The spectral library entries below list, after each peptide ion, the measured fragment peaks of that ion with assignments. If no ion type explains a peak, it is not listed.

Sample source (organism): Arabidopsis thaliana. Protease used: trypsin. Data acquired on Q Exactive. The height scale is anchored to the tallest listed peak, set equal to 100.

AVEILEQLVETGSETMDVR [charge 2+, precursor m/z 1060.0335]
143.118	15	a2
171.113	14	b2
175.119	15	y1
185.164	10	internal LV-CO
201.123	5	internal VE-CO
213.160	7	internal LV
215.140	7	internal EI-CO
227.176	6	internal IL
229.118	9	internal VE
242.150	5	internal QL
243.133	10	internal EI
274.187	48	y2
300.156	44	b3
371.193	13	internal LEQ
389.215	13	y3
413.240	46	b4
484.276	9	internal ILEQ
520.249	8	y4
526.326	19	b5
621.305	11	y5
655.367	27	b6
783.427	27	b7
837.385	18	y7
894.399	59	y8
896.510	35	b8
995.438	70	y9
1051.035	27	parent-H2O^2
1124.486	94	y10
1205.542	9	y11-H2O
1223.554	100	y11
1336.639	47	y12
1447.678	11	y13-NH3
1464.707	49	y13
1593.756	56	y14
Estimated probability: 99%

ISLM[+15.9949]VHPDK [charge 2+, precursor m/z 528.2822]
147.113	15	y1
173.126	33	a2
201.123	28	b2
213.088	5	internal PD
261.126	10	internal LM[+15.9949]
262.141	7	y2
296.196	14	b3-H2O
341.182	5	y3-H2O
348.158	8	internal SLM[+15.9949]
359.192	76	y3
371.680	7	y6^2
384.170	6	internal M[+15.9949]VH
396.223	14	y7-CH4SO^2
428.224	33	y7^2
439.737	10	y8-CH4SO^2
461.243	8	b4
462.734	7	y8-H2O^2
471.739	50	y8^2
478.239	14	y4-H2O
595.316	24	y5
633.368	6	b6-CH4SO
678.356	24	y6-CH4SO
697.363	12	b6
742.353	50	y6
791.438	21	y7-CH4SO
855.439	51	y7
878.471	45	y8-CH4SO
924.450	7	y8-H2O
942.468	100	y8
Estimated probability: 99%

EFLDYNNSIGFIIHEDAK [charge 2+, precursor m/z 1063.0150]
147.114	10	y1
201.123	5	y2-NH3
218.150	30	y2
229.116	14	internal LD
249.123	38	a2
259.109	9	b2-H2O
277.118	37	b2
333.176	17	y3
372.191	18	b3-H2O
376.186	7	internal FLD
382.135	7	internal HED
390.200	7	b3
444.207	6	y4-H2O
453.173	5	internal HEDA
462.219	26	y4
487.218	27	b4-H2O
505.228	24	b4
581.269	10	y5-H2O
599.278	91	y5
640.298	7	a5
650.283	7	b5-H2O
668.293	8	b5
712.361	50	y6
729.368	6	y13^2
802.396	7	y14-NH3^2
825.449	28	y7
859.409	8	y15-H2O^2
868.415	22	y15^2
924.956	11	y16^2
925.462	19	y16^2 M+1
965.398	12	b8-H2O
972.512	15	y8
983.412	6	b8
1011.514	12	y9-H2O
1029.536	100	y9
1054.005	83	parent-H2O^2
1142.617	37	y10
1229.648	47	y11
1326.672	14	y12-NH3
1343.688	47	y12
1457.734	57	y13
1620.795	34	y14
1718.801	11	y15-NH3
1735.822	33	y15
1907.875	13	b16
Estimated probability: 99%

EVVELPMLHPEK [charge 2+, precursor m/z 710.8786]
147.112	2	y1
201.123	30	a2
211.107	5	b2-H2O
215.139	5	internal EL-CO
229.118	43	b2
243.132	2	internal EL
258.145	2	y2-H2O
310.175	12	b3-H2O
328.187	8	b3
342.200	6	internal VEL
373.208	17	y3
426.225	9	y7^2
429.234	5	a4
439.218	10	b4-H2O
457.229	15	b4
479.243	19	internal PMLH
482.768	6	y8^2
492.256	4	y4-H2O
510.266	7	y4
542.317	2	a5
552.306	2	b5-H2O
570.306	4	b5
596.824	3	y10^2
623.348	3	y5
701.867	4	parent-H2O^2
754.397	3	y6
833.430	3	y7-H2O
851.443	100	y7
964.528	25	y8
1075.561	4	y9-H2O
1093.568	27	y9
1192.636	19	y10
Estimated probability: 99%